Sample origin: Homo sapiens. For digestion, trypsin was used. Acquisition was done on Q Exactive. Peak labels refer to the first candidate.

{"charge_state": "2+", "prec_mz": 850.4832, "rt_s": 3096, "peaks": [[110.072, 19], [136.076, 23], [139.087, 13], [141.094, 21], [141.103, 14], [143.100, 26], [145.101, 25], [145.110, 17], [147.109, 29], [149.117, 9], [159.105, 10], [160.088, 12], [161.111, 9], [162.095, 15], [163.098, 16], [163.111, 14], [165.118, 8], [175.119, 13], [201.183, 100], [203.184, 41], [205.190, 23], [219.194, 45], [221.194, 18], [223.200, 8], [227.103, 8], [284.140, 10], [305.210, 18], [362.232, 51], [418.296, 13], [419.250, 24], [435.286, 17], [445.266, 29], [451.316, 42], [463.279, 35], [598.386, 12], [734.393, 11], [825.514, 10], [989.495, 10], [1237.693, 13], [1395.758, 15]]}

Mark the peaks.
451.316 -> y1, 598.386 -> y2, 825.514 -> y5, 1237.693 -> y8, 362.232 -> b1, 463.279 -> b2, 989.495 -> b7, 445.266 -> b2-H2O, 435.286 -> a2, 305.210 -> intact tag

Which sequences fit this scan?
* (itraq8)-GTPWEGGLFK(itraq8) (secure)